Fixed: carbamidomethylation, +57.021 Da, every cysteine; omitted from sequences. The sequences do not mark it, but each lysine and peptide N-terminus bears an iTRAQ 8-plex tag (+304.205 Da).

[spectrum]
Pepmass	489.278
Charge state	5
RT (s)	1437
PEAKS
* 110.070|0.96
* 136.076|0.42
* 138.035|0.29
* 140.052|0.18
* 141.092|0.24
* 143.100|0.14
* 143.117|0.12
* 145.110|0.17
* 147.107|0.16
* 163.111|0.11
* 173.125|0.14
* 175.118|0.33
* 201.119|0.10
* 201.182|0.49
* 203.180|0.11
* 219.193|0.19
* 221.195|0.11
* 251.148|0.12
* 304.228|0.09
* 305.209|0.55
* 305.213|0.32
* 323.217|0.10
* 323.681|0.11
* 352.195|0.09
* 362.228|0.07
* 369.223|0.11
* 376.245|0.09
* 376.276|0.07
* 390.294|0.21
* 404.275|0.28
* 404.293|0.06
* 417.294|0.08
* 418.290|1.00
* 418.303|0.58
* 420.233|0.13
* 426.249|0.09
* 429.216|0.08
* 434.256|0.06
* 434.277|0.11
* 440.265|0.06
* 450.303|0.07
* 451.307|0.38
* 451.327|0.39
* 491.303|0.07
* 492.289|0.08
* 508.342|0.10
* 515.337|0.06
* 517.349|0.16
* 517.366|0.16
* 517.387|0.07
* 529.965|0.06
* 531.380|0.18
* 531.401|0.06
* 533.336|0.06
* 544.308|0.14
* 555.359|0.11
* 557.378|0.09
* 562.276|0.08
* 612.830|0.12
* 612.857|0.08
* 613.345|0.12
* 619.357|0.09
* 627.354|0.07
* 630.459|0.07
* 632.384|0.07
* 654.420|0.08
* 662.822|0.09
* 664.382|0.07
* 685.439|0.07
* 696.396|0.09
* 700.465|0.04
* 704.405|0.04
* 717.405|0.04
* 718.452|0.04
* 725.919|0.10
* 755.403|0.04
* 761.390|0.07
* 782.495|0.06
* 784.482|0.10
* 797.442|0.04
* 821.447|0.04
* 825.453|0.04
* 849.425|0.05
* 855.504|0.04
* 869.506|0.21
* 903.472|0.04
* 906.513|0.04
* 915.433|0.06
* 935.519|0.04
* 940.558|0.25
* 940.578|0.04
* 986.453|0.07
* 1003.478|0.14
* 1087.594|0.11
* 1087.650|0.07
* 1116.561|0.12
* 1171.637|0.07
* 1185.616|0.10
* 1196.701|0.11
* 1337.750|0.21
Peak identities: 451.307: y_1, 784.482: y_4, 855.504: y_5, 369.223: y_7+++, 404.275: b_1, 517.366: b_2, 654.420: b_3, 869.506: b_5, 940.558: b_6, 1087.594: b_7, 544.308: b_7++, 612.830: b_8++, 1337.750: b_9, 725.919: b_10++, 529.965: b_11+++, 426.249: b_5-H2O++, 717.405: b_10-NH3++, 821.447: b_12-NH3++, 376.276: a_1, 352.195: int LHT, 110.070: imm(H), 136.076: imm(Y), 305.209: tag ion
Interpretation: VLHTNAFHLIHAYGIK 99%
Modified residues: only the fixed ones
Monoisotopic mass: 2441.4157 Da
Share of listed intensity explained: 32%
Order not fixed by the main ion series: T4-N5, Y13-I15

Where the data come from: The sample was sourced from Arachis hypogaea. Experimental condition: run type: fraction series; material: shell; extract: high-pH reversed-phase peptide fraction; itraq channels: mixed treatment conditions. Digested with trypsin. Mass spectrometer used: TripleTOF 5600.